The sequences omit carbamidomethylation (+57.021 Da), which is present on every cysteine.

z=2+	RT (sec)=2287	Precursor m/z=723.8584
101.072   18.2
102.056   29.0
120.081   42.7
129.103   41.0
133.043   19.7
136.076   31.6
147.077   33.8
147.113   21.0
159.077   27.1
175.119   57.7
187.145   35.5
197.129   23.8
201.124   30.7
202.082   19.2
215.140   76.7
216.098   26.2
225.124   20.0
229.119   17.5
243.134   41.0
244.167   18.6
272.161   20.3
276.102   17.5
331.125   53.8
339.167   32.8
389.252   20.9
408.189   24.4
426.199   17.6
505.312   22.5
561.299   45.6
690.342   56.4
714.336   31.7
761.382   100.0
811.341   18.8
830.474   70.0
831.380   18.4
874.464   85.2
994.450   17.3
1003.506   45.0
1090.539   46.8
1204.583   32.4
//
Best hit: ELNSELAEGDITR, probability 99%
Modified residues: none; Error: +1.7 ppm; Explained intensity: 59%; Cleavages seen: 9 of 12; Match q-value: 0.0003; Measured neutral mass: 1445.702 Da; Order not shown by the fragments: E1-L2, G9-D10, I11-T12
Interpreted peaks: y7 761.382, y8 874.464, a2 215.140, y1 175.119, y6 690.342, internal NSE 331.125, y10 1090.539, y5 561.299, y9 1003.506, b2 243.134, b3-H2O 339.167, y11 1204.583, internal DI-CO 201.124, a1 102.056, y3 389.252, b2-H2O 225.124, internal NS 202.082, b4-H2O 426.199, internal DI 229.119

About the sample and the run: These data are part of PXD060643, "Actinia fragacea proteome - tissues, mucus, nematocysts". Sample species: Actinia fragacea. Experimental condition: extract: SDT buffer protein extract, trypsin digest. The proteins underwent trypsin digestion. Fragment spectra were generated by HCD and measured on Q Exactive HF.